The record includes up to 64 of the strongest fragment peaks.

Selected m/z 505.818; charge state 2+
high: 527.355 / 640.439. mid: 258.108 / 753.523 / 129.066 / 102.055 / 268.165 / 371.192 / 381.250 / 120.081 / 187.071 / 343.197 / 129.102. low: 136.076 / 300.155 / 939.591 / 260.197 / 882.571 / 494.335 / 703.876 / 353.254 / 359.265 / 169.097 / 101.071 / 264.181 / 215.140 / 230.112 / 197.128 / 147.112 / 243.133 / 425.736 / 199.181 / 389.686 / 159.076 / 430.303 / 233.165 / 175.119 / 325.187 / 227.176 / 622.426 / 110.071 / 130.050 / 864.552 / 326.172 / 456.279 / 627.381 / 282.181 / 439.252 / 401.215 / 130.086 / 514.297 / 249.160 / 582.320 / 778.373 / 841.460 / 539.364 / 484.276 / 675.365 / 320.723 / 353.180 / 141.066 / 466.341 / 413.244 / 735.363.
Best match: AGEIIPAVLK (99%)
PTMs: none | Chemical formula: C47H83N11O13 | Share of listed intensity explained: 82% | Bond coverage: 9 of 9 | Protein's organism: Akkermansia muciniphila | Residues the ladder does not order: none
Peaks accounted for: 101.07 -> a2; 102.06 -> immonium E; 129.07 -> b2; 129.10 -> y1-H2O; 130.09 -> y1-NH3; 147.11 -> y1; 159.08 -> internal GE-CO; 169.10 -> internal PA; 187.07 -> internal GE; 199.18 -> internal II-CO; 215.14 -> internal EI-CO; 227.18 -> internal II; 230.11 -> a3; 243.13 -> internal EI; 258.11 -> b3; 260.20 -> y2; 264.18 -> y5^2+; 268.17 -> internal PAV; 282.18 -> internal IPA; 300.16 -> internal GEI; 320.72 -> y6^2+; 343.20 -> a4; 353.18 -> b4-H2O; 359.27 -> y3; 371.19 -> b4; 381.25 -> internal IPAV; 430.30 -> y4; 456.28 -> a5; 484.28 -> b5; 527.36 -> y5; 640.44 -> y6; 753.52 -> y7; 864.55 -> y8-H2O; 882.57 -> y8; 939.59 -> y9

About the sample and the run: The material is from Akkermansia muciniphila ATCC BAA-835. Recorded for this sample: strain: MucT (ATCC BAA-835); material: cells; medium: basal medium; treatment: vehicle control; time: 12 h. Cleaved with trypsin. The peptide ions were fragmented by HCD; the mass spectrometer was Orbitrap Exploris 480.